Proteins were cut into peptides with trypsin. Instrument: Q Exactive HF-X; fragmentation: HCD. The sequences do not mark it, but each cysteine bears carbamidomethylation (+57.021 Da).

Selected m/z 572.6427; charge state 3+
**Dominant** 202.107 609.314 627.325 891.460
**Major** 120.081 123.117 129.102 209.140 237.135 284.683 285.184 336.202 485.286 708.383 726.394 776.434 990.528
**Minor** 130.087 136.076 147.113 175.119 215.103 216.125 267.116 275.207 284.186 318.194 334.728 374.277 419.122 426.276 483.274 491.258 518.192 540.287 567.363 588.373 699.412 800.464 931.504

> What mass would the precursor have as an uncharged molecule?
Computed: 1714.906 Da. Method: (m/z − 1.00728) × 3.

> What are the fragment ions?
- 120.081: immonium F
- 129.102: y1-H2O
- 130.087: y1-NH3
- 147.113: y1
- 209.140: a2
- 215.103: VD internal
- 237.135: b2
- 275.207: y2
- 318.194: b3-H2O
- 336.202: b3
- 374.277: y3
- 419.122: DGMD internal
- 483.274: b4
- 588.373: y5
- 609.314: b6-H2O
- 627.325: b6
- 708.383: b7-H2O
- 726.394: b7
- 776.434: y7
- 891.460: y8
- 990.528: y9

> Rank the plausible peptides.
HVVFGSVVDGMDVVKK
ID confidence: 99%

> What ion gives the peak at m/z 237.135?
The ion observed at m/z 237.135 is b2. It represents the first 2 residues (HV), charge 1+.

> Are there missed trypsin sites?
1 skipped, after K15.

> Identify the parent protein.
Peptidyl-prolyl cis-trans isomerase (Esi_0107_0076, D7FHE4), residues 142 to 157.